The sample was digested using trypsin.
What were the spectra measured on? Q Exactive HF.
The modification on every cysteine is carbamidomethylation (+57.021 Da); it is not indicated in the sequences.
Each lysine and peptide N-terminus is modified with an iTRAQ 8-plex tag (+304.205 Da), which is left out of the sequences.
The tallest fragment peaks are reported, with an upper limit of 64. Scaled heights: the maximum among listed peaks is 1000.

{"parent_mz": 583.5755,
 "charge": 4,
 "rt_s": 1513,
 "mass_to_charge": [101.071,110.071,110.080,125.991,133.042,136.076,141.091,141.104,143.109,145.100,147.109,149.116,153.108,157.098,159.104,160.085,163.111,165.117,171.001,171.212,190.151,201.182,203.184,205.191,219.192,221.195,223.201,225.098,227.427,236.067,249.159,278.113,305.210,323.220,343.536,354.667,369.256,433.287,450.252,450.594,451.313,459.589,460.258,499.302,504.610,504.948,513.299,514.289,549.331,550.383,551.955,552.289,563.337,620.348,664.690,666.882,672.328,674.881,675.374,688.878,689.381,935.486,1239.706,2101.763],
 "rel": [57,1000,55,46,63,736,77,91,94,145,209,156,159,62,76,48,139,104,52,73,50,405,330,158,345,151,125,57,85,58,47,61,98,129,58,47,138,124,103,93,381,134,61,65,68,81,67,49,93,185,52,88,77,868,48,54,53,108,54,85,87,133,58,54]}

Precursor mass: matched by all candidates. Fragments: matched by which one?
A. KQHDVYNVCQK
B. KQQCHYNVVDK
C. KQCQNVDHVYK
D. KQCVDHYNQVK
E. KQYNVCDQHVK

D fits best.

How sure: confident
What each peak is: imm Q (101.07), imm H (110.07), imm C(cam) (133.04), imm Y (136.08), int YN (278.11), cleaved tag (305.21), b1(2+) (369.26), b2(2+) (433.29), y1 (451.31), b6(3+) (459.59), b3(2+) (513.30), y2 (550.38), b8(3+) (551.96), b8(3+) iso1 (552.29), b5(2+) (620.35), b6(2+) (688.88), b6(2+) iso1 (689.38), b5 (1239.71)